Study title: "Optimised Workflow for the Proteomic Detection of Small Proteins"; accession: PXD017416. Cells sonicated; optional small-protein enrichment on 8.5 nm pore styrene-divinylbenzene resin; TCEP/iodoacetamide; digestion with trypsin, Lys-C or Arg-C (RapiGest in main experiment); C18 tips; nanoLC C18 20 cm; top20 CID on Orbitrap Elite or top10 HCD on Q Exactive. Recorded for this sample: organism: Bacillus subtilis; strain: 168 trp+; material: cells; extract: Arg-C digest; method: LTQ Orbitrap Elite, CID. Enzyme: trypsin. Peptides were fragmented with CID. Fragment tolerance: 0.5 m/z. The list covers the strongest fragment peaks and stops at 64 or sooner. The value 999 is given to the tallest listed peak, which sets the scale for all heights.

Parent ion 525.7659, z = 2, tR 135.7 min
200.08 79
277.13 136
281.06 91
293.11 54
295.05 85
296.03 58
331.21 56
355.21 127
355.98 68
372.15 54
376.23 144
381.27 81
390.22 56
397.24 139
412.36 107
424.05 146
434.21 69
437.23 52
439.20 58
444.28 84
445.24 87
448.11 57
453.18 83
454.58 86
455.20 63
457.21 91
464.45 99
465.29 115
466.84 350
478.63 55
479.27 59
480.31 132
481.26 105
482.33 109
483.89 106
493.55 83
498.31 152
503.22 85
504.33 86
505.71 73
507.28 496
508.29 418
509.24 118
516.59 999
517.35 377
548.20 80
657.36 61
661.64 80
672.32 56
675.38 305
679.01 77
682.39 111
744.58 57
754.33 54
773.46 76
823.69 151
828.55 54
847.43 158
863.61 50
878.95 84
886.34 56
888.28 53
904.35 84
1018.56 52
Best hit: YLVDGLWGQ
Est. probability: 99%
Mods: none
Elemental formula: C50H71N11O14
Share of listed intensity explained: 28%
Order taken from the database: Y1-L2, D4-G5
Marked peaks: 277.13 -> b2; 372.15 -> y3-H2O; 376.23 -> b3; 390.22 -> y3; 503.22 -> y4; 516.59 -> precursor-H2O(2+); 548.20 -> b5; 657.36 -> y6-H2O; 675.38 -> y6; 847.43 -> b7; 886.34 -> b8-H2O; 904.35 -> b8